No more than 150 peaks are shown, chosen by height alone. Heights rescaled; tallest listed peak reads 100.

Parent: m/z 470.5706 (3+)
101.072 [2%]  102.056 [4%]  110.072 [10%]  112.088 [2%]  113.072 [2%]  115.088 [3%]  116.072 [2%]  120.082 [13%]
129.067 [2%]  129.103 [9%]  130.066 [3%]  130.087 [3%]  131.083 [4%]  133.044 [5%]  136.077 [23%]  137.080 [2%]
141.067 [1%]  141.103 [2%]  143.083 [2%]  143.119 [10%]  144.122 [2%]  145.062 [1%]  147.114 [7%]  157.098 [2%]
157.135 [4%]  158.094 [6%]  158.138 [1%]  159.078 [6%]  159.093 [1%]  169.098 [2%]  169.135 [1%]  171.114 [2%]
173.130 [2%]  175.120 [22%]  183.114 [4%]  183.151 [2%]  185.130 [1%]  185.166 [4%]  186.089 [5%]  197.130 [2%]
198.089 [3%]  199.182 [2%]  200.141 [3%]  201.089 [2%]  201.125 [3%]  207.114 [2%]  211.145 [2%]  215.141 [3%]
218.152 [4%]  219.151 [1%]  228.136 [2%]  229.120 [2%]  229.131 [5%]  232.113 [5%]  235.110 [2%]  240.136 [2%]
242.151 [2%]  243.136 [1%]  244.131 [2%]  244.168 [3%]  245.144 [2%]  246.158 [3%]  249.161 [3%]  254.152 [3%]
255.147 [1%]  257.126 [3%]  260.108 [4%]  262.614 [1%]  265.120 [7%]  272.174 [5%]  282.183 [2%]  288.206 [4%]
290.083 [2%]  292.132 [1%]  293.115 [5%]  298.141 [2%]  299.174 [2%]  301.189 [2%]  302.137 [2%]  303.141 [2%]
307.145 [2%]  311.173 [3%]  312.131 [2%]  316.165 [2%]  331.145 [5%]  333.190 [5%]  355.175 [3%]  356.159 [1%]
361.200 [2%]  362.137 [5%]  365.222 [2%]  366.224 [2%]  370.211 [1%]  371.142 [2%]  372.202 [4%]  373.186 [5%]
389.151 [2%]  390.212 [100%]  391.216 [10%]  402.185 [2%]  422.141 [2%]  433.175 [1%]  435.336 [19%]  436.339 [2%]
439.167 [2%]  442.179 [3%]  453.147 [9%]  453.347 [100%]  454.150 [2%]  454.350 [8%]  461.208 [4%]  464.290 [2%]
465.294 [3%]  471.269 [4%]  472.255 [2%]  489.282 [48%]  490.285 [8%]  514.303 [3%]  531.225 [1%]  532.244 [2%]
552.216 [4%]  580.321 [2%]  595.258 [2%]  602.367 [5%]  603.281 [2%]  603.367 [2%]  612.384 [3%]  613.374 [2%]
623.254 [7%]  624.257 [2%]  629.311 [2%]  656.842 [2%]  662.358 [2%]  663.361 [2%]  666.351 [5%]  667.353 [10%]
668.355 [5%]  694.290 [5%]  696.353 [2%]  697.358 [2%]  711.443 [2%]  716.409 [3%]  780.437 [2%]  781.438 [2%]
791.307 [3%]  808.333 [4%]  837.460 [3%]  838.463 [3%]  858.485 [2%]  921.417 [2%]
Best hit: YEC[Carbamidomethyl]VAANLVGSAR - very high
Modifications: carbamidomethylation on C3 | Explained intensity: 53% | Backbone bonds with an ion: 11 of 12 | Protein's organism: Homo sapiens
Matched peaks: 102.06 immonium E | 112.09 immonium R-NH3 | 115.09 internal AA-CO | 129.10 internal VG-CO | 131.08 internal SA-CO | 133.04 immonium C(cam) | 136.08 immonium Y | 137.08 immonium Y isotope | 141.07 internal SA-H2O | 143.08 internal AA | 143.12 internal VA-CO | 144.12 internal VA-CO isotope | 145.06 internal GS | 157.10 internal VG | 158.09 y1-NH3 | 159.08 internal SA | 171.11 internal VA | 175.12 y1 | 186.09 internal AN | 200.14 internal NL-CO | 228.14 internal NL | 229.13 y2-NH3 | 232.11 internal C[Carbamidomethyl]V-CO | 242.15 internal VAA | 244.13 internal VGS | 245.14 y5^2 | 246.16 y2 | 257.13 internal AAN | 260.11 internal C[Carbamidomethyl]V | 265.12 a2 | 290.08 internal EC[Carbamidomethyl] | 293.12 b2 | 299.17 internal ANL | 316.17 y3-NH3 | 331.15 internal C[Carbamidomethyl]VA | 333.19 y3 | 370.21 internal AANL | 371.14 internal EC[Carbamidomethyl]V-H2O | 372.20 y4-H2O | 373.19 y4-NH3 | 389.15 internal EC[Carbamidomethyl]V | 390.21 y4 | 391.22 y4 isotope | 402.19 internal C[Carbamidomethyl]VAA | 453.15 b3 | 454.15 b3 isotope | 472.26 y5-NH3 | 489.28 y5 | 490.29 y5 isotope | 552.22 b4 | 595.26 a5 | 602.37 y6 | 603.37 y6 isotope | 623.25 b5 | 624.26 b5 isotope | 694.29 b6 | 716.41 y7 | 791.31 b7-NH3 | 808.33 b7 | 858.49 y9 | 921.42 b8

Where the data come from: Derived from Homo sapiens. The study compares the protein composition of extracellular matrices deposited in vitro by human bone marrow-derived mesenchymal stem cells, adipose-derived mesenchymal stem cells and neonatal fibroblasts from different donors. Matrices were analysed by multidimensional fractionation and TMT-based quantitative proteomics, and the response of cells grown on these matrices was compared with tissue culture polystyrene. Conditions of this sample: material: cell-derived extracellular matrix. The protease here was trypsin. Fragmentation: HCD.